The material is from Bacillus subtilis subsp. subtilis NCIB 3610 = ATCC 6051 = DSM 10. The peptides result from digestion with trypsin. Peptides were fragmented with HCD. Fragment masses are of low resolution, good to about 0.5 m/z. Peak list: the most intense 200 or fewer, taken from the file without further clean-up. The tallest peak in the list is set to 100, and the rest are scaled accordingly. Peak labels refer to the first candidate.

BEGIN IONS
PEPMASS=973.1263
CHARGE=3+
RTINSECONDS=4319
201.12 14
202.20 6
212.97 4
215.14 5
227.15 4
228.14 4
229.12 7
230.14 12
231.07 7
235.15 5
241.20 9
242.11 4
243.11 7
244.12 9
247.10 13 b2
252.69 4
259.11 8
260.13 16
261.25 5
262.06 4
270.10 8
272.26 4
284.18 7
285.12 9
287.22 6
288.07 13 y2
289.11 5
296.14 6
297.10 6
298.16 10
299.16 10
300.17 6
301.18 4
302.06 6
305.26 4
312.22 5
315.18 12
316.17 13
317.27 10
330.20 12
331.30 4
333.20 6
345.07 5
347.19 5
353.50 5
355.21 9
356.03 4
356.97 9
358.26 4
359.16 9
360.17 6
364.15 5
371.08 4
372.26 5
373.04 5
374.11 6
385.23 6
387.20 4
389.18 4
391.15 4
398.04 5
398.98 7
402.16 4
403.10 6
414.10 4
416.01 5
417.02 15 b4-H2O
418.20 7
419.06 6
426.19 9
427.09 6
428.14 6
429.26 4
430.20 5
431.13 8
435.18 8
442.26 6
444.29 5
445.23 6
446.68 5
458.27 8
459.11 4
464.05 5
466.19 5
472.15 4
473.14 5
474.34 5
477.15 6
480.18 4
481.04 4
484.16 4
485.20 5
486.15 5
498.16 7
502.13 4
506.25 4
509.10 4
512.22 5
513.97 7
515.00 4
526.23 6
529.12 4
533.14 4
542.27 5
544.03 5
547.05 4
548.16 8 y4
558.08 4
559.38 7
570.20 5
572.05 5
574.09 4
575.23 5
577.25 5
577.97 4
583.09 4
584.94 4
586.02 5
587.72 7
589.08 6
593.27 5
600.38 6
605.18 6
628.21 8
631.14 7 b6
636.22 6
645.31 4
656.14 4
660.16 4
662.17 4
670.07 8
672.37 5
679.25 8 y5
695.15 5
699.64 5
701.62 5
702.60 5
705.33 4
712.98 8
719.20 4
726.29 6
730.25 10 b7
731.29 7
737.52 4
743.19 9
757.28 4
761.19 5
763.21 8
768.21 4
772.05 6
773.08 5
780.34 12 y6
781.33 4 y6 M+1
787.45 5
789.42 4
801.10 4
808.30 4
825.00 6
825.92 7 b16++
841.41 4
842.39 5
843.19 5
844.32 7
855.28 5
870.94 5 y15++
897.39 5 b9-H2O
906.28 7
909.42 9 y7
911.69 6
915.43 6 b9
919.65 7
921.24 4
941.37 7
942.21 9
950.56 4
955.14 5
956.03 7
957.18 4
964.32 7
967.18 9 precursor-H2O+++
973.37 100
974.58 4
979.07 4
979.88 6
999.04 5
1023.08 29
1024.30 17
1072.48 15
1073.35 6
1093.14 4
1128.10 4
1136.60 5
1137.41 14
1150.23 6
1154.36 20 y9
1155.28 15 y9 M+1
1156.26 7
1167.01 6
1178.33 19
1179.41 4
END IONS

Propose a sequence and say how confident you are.
VM(+15.99)STPVVGQFDPAFTGIMNETMEMLR
Confidence in the match: confident
Not ruled out: -

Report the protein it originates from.
(S)-ureidoglycine--glyoxylate transaminase (pucG, O32148), residues 29 to 54.

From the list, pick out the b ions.
b2, b6, b7, b9 and b16.

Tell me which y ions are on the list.
y2, y4, y5, y6, y7, y9 and y15.

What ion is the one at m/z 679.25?
The signal at m/z 679.25 is annotated y5: the last 5 residues (MEMLR), charge 1+.